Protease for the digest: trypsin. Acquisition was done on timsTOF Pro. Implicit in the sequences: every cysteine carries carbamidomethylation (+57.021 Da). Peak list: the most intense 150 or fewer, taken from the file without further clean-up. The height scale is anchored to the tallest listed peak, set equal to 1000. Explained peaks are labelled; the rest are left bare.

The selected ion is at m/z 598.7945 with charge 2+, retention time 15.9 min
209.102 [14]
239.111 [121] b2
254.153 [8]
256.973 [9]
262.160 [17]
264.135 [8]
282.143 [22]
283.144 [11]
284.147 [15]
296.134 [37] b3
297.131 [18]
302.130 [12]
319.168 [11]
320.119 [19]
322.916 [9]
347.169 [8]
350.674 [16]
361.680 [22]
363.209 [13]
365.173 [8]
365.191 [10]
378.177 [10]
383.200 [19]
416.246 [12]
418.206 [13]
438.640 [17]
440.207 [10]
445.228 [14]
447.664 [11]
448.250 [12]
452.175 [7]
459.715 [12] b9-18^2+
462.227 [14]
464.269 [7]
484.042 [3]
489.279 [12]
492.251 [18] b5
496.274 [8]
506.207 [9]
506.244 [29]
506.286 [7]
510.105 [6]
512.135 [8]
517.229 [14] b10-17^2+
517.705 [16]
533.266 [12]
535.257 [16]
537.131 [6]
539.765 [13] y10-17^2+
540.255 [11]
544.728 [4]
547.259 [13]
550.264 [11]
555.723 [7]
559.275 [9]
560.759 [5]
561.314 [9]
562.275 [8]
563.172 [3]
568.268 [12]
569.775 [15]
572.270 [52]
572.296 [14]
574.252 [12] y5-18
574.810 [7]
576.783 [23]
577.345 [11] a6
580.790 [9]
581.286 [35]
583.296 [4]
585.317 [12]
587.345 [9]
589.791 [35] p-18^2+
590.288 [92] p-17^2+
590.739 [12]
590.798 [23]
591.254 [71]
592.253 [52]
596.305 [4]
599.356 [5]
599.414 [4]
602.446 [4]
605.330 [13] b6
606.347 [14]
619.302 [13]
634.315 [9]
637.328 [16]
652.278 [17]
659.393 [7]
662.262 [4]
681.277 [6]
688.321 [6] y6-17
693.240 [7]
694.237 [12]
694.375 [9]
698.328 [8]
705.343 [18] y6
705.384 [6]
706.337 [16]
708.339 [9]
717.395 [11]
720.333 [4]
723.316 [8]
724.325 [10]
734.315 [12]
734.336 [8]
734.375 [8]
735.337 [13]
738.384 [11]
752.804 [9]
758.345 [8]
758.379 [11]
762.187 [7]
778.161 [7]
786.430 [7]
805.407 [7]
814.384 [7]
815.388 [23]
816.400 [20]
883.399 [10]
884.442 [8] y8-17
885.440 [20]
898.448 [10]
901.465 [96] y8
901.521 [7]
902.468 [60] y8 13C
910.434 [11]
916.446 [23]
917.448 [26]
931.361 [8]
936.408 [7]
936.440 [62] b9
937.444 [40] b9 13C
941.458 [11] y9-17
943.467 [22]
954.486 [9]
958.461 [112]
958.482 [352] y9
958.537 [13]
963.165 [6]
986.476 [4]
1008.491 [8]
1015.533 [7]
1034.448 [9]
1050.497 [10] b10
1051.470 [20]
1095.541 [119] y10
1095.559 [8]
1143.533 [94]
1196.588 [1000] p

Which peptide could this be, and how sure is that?
THGPVLSEDNK
Confidence in the match: 0.99

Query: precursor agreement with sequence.
Using the theoretical m/z of 598.7989, one obtains an error of -7.4 ppm.